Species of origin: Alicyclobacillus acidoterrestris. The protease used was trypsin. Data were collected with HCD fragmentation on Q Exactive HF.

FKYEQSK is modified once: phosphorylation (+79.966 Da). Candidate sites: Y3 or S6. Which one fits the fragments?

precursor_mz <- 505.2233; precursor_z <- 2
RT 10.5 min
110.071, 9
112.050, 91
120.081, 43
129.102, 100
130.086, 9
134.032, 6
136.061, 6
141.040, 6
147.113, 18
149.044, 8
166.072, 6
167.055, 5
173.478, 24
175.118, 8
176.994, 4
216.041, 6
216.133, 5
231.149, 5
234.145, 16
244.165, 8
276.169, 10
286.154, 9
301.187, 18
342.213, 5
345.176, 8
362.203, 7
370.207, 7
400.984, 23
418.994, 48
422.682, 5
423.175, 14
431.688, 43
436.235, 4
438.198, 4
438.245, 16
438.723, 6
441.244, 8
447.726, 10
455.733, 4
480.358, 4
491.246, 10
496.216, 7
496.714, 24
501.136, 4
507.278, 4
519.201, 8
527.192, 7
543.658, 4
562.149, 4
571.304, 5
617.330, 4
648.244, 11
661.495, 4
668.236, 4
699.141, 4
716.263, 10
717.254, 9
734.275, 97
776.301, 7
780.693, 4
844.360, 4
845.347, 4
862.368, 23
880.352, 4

Evidence: y2 at 234.145, y4 at 491.246 and b4 at 648.244. Fits Y3. Does not fit S6. The peptide is FKY[Phospho]EQSK, with the modification on Y3.

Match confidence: 99%
Ion assignments: 129.102: y1-18, 734.275: y5, 120.081: Imm-F, 431.688: y6^2+, 496.714: precursor-17^2+, 862.368: y6, 147.113: y1, 234.145: y2, 423.175: y6-17^2+, 648.244: b4, 716.263: y5-18, 276.169: b2, 491.246: y4, 717.254: y5-17, 130.086: y1-17, 519.201: b3, 345.176: y3-17, 496.216: precursor-18^2+, 362.203: y3, 776.301: b5, 216.041: Imm-Y(ph), 216.133: y2-18, 422.682: y6-18^2+, 501.136: Y[Phospho]EQ internal, 845.347: y6-17, 844.360: y6-18